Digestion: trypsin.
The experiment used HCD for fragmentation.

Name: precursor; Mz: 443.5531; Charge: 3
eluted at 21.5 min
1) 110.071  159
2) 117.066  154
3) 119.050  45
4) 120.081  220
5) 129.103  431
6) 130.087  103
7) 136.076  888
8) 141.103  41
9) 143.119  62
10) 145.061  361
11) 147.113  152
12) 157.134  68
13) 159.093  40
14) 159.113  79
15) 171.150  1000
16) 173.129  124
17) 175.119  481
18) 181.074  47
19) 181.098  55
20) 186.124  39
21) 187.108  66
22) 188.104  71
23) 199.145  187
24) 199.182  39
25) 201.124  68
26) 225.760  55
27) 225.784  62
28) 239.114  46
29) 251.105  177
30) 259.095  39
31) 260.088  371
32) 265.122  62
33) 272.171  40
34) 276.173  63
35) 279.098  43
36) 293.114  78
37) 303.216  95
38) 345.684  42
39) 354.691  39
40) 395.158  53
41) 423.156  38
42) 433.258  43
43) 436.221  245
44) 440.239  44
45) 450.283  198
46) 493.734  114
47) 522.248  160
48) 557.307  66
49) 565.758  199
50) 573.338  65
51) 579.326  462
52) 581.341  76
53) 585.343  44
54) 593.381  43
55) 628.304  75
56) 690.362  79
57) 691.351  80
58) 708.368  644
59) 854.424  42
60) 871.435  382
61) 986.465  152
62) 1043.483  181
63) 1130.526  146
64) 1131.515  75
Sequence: VVSGDYEEFKR (confidence 99%)
Precursor mass error: -2.5 ppm
Intensity explained: 76%
Bond coverage: 9 of 10
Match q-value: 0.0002
Observed mass: 1327.637 Da
Residues whose order the peaks leave open: none
Annotated peaks:
* 117.07 = int. SG-CO
* 120.08 = immonium F
* 136.08 = immonium Y
* 145.06 = int. SG
* 159.11 = int. VS-CO
* 171.15 = a2
* 175.12 = y1
* 187.11 = int. VS
* 199.15 = b2
* 251.11 = int. DY-CO
* 259.10 = int. EE
* 260.09 = int. SGD
* 265.12 = int. YE-CO
* 276.17 = int. FK
* 279.10 = int. DY
* 293.11 = int. YE
* 303.22 = y2
* 345.68 = y5-H2O(2+)
* 354.69 = y5(2+)
* 423.16 = int. SGDY
* 433.26 = y3-NH3
* 436.22 = y6(2+)
* 450.28 = y3
* 493.73 = y7(2+)
* 522.25 = y8(2+)
* 565.76 = y9(2+)
* 579.33 = y4
* 690.36 = y5-H2O
* 691.35 = y5-NH3
* 708.37 = y5
* 871.44 = y6
* 986.47 = y7
* 1043.48 = y8
* 1130.53 = y9